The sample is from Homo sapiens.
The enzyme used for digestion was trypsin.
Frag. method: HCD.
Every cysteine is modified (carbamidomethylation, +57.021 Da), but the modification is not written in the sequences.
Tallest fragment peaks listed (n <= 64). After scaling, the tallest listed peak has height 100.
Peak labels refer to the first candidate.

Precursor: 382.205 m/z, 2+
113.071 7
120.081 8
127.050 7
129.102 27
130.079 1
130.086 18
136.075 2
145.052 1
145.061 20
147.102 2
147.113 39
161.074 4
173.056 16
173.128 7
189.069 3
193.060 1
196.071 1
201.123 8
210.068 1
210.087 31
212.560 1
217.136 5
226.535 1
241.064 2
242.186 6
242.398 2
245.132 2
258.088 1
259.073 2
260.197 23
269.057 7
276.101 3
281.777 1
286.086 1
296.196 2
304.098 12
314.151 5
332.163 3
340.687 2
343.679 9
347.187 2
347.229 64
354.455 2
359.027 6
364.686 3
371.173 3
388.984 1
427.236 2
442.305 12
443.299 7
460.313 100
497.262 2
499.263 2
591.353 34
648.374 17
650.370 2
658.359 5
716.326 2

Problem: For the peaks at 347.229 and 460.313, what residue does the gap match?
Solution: The gap is 113.084, which matches leucine or isoleucine (L/I), residue mass 113.084.

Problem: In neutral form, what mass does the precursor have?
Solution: A neutral mass of 762.395 Da follows from (m/z − 1.00728) × 2.

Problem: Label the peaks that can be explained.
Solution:
mz,ion
460.313,y4
347.229,y3
147.113,y1
591.353,y5
129.102,y1-H2O
260.197,y2
145.061,a2
130.086,y1-NH3
648.374,y6
173.056,b2
304.098,b3
442.305,y4-H2O
201.123,internal-LS
173.128,internal-LS-CO
242.186,y2-H2O
217.136,internal-ML-CO
314.151,internal-MLS-H2O
161.074,internal-GM-CO
276.101,a3
332.163,internal-MLS
189.069,internal-GM
245.132,internal-ML
286.086,b3-H2O

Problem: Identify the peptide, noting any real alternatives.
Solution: DGMLSLK
P(correct): 0.99
Not ruled out: -

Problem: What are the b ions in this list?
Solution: b2 and b3.

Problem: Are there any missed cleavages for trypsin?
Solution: Missed cleavages: none.